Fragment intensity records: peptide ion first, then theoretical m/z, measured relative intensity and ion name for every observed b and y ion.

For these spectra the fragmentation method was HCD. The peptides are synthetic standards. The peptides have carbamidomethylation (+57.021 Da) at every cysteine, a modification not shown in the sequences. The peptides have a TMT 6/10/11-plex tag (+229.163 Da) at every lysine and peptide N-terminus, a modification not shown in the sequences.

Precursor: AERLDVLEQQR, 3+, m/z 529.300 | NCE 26
175.119 110 y1
293.679 80 b3^2+
303.178 10 y2
337.185 20 y5^2+
350.221 10 b4^2+
386.719 10 y6^2+
407.735 999 b5^2+
430.250 40 b2
431.236 130 y3
457.269 80 b6^2+
513.811 150 b7^2+
560.279 110 y4
578.332 290 b8^2+
578.825 210 y9^2+
642.361 130 b9^2+
643.347 20 y10^2+
673.363 130 y5
706.391 170 b10^2+
772.431 420 y6
887.458 20 y7
1000.542 20 y8

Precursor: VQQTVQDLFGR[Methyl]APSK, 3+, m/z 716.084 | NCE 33
280.684 70 y3^2+
316.202 20 y4^2+
329.239 300 b1
376.276 50 y1
401.261 10 y5^2+
429.772 20 y6^2+
457.297 120 b2
463.308 30 y2
503.306 20 y7^2+
559.848 679 y8^2+
560.361 999 y3
585.356 70 b3
617.361 20 y9^2+
631.398 210 y4
681.391 30 y10^2+
686.403 70 b4
730.925 30 y11^2+
758.428 30 b11^2+
781.449 50 y12^2+
785.472 80 b5
793.946 10 b12^2+
845.478 20 y13^2+
909.507 80 y14^2+
913.530 20 b6
1028.557 160 b7
1141.641 30 b8
1345.731 20 b10

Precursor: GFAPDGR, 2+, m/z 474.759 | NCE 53
175.119 270 y1
232.140 999 y2
287.192 450 b1
347.167 30 y3
434.260 440 b2
444.220 30 y4
505.297 150 b3
515.257 10 y5

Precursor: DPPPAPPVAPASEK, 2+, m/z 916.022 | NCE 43
345.197 999 b1
376.276 270 y1
442.250 240 b2
505.318 130 y2
514.303 30 y8^2+
539.303 60 b3
562.829 200 y9^2+
592.350 160 y3
636.355 10 b4
663.387 50 y4
695.401 60 y12^2+
707.393 60 b5
760.440 529 y5
831.477 180 y6
930.546 30 y7
1027.599 90 y8
1124.651 150 y9
1195.688 10 y10
1292.741 10 y11
1389.794 10 y12